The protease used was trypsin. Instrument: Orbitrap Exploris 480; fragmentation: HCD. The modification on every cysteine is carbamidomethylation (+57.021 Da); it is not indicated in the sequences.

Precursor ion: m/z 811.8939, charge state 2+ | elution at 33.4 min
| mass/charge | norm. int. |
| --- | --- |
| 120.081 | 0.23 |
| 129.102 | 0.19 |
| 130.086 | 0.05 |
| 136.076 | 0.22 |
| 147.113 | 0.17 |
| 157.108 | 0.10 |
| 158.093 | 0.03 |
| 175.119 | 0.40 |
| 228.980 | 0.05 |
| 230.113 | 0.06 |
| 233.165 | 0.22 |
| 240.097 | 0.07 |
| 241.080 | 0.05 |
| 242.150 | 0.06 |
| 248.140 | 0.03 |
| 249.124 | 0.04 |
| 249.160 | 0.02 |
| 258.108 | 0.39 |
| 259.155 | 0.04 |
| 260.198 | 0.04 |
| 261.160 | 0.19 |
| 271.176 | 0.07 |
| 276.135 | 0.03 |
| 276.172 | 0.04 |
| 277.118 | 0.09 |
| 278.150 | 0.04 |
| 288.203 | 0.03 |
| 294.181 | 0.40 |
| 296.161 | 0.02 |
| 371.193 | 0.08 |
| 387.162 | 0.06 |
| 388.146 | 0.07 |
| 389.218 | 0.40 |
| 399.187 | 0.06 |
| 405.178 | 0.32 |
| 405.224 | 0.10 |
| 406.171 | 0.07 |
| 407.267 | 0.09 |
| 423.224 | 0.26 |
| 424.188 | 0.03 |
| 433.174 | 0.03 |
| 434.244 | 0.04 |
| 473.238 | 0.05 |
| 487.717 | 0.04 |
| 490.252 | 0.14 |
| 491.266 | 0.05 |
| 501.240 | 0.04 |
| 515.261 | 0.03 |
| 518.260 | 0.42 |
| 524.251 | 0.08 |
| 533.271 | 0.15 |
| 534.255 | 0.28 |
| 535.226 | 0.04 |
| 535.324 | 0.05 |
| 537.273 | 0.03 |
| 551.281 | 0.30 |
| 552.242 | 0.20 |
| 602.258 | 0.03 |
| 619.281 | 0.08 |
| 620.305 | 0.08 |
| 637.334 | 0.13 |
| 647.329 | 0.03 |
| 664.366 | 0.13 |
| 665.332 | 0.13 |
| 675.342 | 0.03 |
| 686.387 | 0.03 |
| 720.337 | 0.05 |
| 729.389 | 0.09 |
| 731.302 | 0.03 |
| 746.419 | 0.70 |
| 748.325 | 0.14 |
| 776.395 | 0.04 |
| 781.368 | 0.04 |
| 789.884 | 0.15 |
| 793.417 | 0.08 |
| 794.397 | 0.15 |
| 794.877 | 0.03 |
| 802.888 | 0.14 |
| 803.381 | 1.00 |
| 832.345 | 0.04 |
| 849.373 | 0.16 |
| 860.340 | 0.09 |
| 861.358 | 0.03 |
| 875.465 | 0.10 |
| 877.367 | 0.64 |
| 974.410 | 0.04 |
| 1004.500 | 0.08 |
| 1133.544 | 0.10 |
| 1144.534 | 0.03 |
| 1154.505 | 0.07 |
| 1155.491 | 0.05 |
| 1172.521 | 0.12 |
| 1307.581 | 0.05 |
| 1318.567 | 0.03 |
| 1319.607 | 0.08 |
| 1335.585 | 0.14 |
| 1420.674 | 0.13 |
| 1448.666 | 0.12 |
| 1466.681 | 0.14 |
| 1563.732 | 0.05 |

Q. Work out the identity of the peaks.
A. {"y1 +R": 175.119, "y2 +I": 288.203, "y6": 746.419, "y7 +E": 875.465, "y8 +E": 1004.500, "y9 +E": 1133.544, "y11 +GE": 1319.607, "y12 +F": 1466.681, "b5": 619.281, "b6 +E": 748.325, "b7 +E": 877.367, "b8++ +P": 487.717, "b10 +PT": 1172.521, "b11 +Y": 1335.585, "b12 +I": 1448.666, "y1-H2O": 157.108, "y1-NH3": 158.093, "y2-NH3": 271.176, "y3-NH3": 434.244, "y6-NH3": 729.389, "b5-NH3": 602.258, "b6-NH3": 731.302, "b7-NH3": 860.340, "b10-H2O": 1154.505, "b10-NH3": 1155.491, "b11-NH3": 1318.567, "a7": 849.373, "a11": 1307.581, "a12": 1420.674, "parent-H2O++": 802.888, "parent-NH3++": 803.381, "int. PPT-H2O": 278.150, "int. PPT": 296.161, "immonium F": 120.081, "immonium Y": 136.076}

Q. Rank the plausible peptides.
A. RFGEEEEPPTYIR, probability 99%